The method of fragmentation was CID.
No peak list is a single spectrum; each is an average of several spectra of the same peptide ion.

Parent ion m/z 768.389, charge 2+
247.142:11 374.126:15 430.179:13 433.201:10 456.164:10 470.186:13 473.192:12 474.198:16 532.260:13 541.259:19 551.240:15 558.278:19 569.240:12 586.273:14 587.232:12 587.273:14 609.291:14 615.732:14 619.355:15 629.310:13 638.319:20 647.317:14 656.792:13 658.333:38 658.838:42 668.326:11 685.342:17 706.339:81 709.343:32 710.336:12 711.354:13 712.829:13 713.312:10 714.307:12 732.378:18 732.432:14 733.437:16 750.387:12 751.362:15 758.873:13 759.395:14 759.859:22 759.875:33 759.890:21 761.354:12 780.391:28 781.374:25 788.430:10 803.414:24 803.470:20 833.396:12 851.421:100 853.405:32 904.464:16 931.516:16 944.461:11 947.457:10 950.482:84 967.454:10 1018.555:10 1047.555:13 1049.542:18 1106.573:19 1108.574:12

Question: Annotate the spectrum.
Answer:
- 433.201: y3 +EER
- 709.343: y5 +YL
- 780.391: y6 +A
- 851.421: y7 +A
- 950.482: y8 +V
- 1049.542: y9 +V
- 1106.573: y10 +G
- 430.179: b4
- 586.273: b6 +GV
- 685.342: b7 +V
- 833.396: y7-H2O
- 470.186: b5-NH3
- 569.240: b6-NH3
- 668.326: b7-NH3
- 558.278: a6
- 759.395: prec-H2O^2
- 759.875: prec-NH3^2
- 374.126: int DSNG
- 710.336: y5 isotope
- 759.890: prec-H2O^2 isotope

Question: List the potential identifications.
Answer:
1. IDSNGVVAAYLEER, probability 0.99